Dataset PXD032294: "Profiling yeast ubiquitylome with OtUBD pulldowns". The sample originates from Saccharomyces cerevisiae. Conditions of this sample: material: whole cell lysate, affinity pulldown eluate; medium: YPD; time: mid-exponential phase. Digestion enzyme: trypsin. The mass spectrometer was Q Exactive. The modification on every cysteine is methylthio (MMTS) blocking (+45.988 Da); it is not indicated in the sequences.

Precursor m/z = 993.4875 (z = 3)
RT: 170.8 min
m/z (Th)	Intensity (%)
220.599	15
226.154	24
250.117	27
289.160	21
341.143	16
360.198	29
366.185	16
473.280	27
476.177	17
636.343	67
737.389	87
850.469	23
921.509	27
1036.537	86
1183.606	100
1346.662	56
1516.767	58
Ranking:
1) NYESLSSLDPENIGLYFDALTYIANR - 90%
Formula: C134H200N32O45
Theoretical neutral mass: 2977.4345 Da
Error: +2.1 ppm
Matched intensity: 92%
Backbone bonds with an ion: 11 of 25
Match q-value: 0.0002
Protein's organism: Saccharomyces cerevisiae
Order taken from the database: N1-I13, G14-L15, N25-R26
Fragment matches:
m/z 289.160: y2
m/z 360.198: y3
m/z 473.280: y4
m/z 636.343: y5
m/z 737.389: y6
m/z 850.469: y7
m/z 921.509: y8
m/z 1036.537: y9
m/z 1183.606: y10
m/z 1346.662: y11
m/z 1516.767: y13
m/z 476.177: b4-18
m/z 250.117: a2
m/z 341.143: PEN internal